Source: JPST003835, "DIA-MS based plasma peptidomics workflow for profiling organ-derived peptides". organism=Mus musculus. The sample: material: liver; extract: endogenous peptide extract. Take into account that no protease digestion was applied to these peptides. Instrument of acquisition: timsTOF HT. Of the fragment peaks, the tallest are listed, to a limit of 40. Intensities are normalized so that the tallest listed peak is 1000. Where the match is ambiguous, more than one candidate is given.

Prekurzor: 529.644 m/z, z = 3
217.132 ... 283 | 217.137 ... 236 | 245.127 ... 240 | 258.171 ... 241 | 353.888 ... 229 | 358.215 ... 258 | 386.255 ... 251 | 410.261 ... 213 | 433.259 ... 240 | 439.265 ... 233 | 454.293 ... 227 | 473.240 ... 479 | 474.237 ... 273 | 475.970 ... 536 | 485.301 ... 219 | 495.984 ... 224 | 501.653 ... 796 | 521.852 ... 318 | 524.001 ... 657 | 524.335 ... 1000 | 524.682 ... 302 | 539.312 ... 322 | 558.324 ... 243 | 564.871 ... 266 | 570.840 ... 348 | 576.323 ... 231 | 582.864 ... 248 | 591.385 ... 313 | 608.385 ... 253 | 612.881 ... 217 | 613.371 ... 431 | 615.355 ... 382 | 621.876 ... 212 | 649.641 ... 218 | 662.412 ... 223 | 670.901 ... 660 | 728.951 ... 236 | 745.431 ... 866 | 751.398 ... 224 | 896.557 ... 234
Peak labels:
mz,ion
745.431,y7
615.355,y11++
245.127,b2
358.215,b3
473.240,b4
570.840,b10++
670.901,b12++
217.132,a2
What it could be:
#1 PFLDIQKKLGISLD, probability 0.90
Chemical formula: C74H123N17O21 | Monoisotopic mass: 1585.9079 Da | Intensity explained: 26% | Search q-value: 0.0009 | Protein: NADH dehydrogenase [ubiquinone] iron-sulfur protein 5 (Ndufs5, Q99LY9) | Organism: Mus musculus | Order taken from the database: P1-F2, I5-K7, K8-G10, I11-S12, L13-D14